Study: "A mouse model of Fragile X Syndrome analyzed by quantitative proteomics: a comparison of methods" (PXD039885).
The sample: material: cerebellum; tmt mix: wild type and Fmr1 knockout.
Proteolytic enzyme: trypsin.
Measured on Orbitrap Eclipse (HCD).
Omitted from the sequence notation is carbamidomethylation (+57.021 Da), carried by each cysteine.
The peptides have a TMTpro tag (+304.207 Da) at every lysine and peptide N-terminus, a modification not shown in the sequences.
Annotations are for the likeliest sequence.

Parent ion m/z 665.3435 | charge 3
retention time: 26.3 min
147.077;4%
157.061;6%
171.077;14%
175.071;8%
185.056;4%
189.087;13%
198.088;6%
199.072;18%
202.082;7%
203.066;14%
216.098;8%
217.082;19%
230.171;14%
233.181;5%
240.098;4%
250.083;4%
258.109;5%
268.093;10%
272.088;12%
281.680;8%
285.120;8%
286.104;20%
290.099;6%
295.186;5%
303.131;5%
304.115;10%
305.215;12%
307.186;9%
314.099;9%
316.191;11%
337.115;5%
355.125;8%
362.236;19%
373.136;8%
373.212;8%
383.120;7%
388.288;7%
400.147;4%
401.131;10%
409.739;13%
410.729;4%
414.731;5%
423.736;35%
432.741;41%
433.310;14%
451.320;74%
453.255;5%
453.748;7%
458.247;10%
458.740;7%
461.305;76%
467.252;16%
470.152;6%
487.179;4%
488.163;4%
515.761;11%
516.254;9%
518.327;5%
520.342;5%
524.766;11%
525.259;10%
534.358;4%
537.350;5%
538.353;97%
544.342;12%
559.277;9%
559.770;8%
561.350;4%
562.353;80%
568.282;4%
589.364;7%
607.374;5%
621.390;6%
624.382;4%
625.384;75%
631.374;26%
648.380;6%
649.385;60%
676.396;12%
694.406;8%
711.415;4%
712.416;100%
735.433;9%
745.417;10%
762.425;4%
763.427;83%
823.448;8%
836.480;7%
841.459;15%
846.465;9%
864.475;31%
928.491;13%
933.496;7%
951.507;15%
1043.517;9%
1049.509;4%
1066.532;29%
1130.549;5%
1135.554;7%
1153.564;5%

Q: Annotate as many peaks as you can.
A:
| m/z | ion |
|---|---|
| 147.077 | int SS-CO |
| 157.061 | int SS-H2O |
| 171.077 | int TS-H2O |
| 175.071 | int SS |
| 185.056 | int SD-H2O |
| 189.087 | int TS |
| 198.088 | int NT-H2O |
| 199.072 | int SE-H2O |
| 202.082 | int SN |
| 203.066 | int SD |
| 216.098 | int NT |
| 217.082 | int SE |
| 272.088 | int SDS-H2O |
| 285.120 | int TSN-H2O |
| 286.104 | int TSD-H2O |
| 290.099 | int SDS |
| 303.131 | int TSN |
| 304.115 | int TSD |
| 305.215 | tag ion |
| 362.236 | b1 |
| 433.310 | a2 |
| 451.320 | y1 |
| 461.305 | b2 |
| 520.342 | y2-H2O |
| 534.358 | a3 |
| 538.353 | y2 |
| 544.342 | b3-H2O |
| 562.353 | b3 |
| 607.374 | y3-H2O |
| 621.390 | a4 |
| 625.384 | y3 |
| 631.374 | b4-H2O |
| 649.385 | b4 |
| 694.406 | y4-H2O |
| 712.416 | y4 |
| 735.433 | a5 |
| 745.417 | b5-H2O |
| 763.427 | b5 |
| 823.448 | y5-H2O |
| 836.480 | a6 |
| 841.459 | y5 |
| 846.465 | b6-H2O |
| 864.475 | b6 |
| 928.491 | y6 |
| 933.496 | b7-H2O |
| 951.507 | b7 |
| 1043.517 | y7 |
| 1049.509 | b8-NH3 |
| 1066.532 | b8 |
| 1130.549 | y8 |
| 1135.554 | b9-H2O |
| 1153.564 | b9 |

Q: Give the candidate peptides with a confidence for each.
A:
1. GVTSNTSDSESSSK - 0.99

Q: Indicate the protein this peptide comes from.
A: Disks large homolog 3 (Dlg3, P70175), residues 626 to 639.

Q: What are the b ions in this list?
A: b1, b2, b3, b4, b5, b6, b7, b8 and b9.

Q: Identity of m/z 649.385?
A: The peak at m/z 649.385 is assigned to b4, which represents the first 4 residues (GVTS), charge 1+.

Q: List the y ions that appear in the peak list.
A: y1, y2, y3, y4, y5, y6, y7 and y8.